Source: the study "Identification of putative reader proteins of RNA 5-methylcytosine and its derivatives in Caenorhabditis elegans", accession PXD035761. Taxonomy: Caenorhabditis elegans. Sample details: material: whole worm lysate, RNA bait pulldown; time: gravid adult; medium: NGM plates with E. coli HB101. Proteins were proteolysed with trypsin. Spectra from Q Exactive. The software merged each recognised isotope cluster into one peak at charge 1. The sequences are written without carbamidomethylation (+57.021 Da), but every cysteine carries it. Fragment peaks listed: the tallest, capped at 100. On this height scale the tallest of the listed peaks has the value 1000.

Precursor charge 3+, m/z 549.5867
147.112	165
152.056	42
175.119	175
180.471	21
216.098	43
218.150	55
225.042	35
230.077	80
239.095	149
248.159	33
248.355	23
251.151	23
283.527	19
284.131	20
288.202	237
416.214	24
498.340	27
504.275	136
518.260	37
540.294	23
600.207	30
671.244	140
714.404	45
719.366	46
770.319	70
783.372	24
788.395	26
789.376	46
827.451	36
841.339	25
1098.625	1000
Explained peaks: 175.119 -> y1, 288.202 -> y2, 504.275 -> y4, 600.207 -> b5, 671.244 -> b6, 719.366 -> y6, 770.319 -> b7, 788.395 -> y7-H2O, 789.376 -> y7-NH3, 841.339 -> b8
Ranking:
1) DESHMAVASNTSEIR | 0.99
Modifications: none | Calculated mass: 1645.7366 Da | Error: +1.0 ppm | Share of listed intensity explained: 33% | Taxon: Caenorhabditis elegans | Observed mass: 1645.738 Da